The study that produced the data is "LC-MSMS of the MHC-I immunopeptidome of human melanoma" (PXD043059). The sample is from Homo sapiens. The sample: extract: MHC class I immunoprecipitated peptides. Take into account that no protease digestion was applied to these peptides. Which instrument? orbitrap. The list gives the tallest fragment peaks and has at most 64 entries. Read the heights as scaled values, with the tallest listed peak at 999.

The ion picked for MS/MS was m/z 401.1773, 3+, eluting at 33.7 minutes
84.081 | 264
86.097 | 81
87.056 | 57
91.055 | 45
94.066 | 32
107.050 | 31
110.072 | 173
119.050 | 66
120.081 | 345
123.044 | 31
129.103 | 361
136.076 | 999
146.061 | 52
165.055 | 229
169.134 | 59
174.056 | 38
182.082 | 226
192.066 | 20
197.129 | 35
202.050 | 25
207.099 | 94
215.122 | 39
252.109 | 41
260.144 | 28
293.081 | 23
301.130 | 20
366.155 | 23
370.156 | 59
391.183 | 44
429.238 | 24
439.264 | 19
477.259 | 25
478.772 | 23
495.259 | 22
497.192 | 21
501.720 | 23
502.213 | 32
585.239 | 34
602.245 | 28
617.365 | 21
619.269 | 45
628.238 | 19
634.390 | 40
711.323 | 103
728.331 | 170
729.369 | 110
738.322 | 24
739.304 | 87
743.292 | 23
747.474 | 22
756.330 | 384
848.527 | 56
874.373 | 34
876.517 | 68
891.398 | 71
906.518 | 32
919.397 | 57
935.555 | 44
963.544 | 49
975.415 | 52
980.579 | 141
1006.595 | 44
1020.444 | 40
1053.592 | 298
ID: KMMNGGHYTY
Confidence: very high, 99%
Alternatives: none in contention
Formula: C52H76N14O15S2
Theoretical neutral mass: 1200.5056 Da
Precursor mass error: +3.7 ppm
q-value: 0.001
Taxon: Homo sapiens
Order taken from the database: K1-M2, N4-G6
Identified fragments: 84.081 is K-NH3 immonium, 87.056 is N immonium, 110.072 is H immonium, 136.076 is Y immonium, 182.082 is y1, 252.109 is GGH internal, 260.144 is b2, 301.130 is b6-H2O^2, 366.155 is NGGH internal, 370.156 is b7-NH3^2, 391.183 is b3, 501.720 is b9-H2O^2, 502.213 is b9-NH3^2, 602.245 is b6-NH3, 619.269 is b6, 728.331 is a7, 738.322 is b7-H2O, 739.304 is b7-NH3, 756.330 is b7, 891.398 is a8, 919.397 is b8, 1020.444 is b9